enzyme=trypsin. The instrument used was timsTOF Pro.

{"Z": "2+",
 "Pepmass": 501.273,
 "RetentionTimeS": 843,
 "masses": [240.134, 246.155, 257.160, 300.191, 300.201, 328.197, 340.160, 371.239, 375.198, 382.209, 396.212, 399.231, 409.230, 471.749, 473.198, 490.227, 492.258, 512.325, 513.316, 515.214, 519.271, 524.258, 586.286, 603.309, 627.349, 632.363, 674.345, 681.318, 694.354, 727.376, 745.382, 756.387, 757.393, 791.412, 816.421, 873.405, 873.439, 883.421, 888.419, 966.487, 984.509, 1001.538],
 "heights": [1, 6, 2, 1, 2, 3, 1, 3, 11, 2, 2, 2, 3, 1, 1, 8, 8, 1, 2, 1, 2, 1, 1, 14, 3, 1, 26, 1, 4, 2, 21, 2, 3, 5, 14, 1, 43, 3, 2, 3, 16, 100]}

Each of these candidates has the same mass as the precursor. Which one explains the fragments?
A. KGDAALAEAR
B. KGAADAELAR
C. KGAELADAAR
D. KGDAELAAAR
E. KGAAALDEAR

KGAAALDEAR, candidate E. Matched ions (b and y): 6 for A, 8 for B, 6 for C, 4 for D and 13 for E.

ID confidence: very high
Marked peaks:
* 1001.538 = p
* 873.439 = y9
* 674.345 = y6
* 745.382 = y7
* 816.421 = y8
* 603.309 = y5
* 375.198 = y3
* 490.227 = y4
* 246.155 = y2
* 371.239 = a5
* 328.197 = b4
* 627.349 = b7
* 399.231 = b5
* 727.376 = y7-18
* 382.209 = b5-17
* 257.160 = b3
* 300.201 = a4
* 756.387 = b8
* 586.286 = y5-17
* 473.198 = y4-17
* 240.134 = b3-17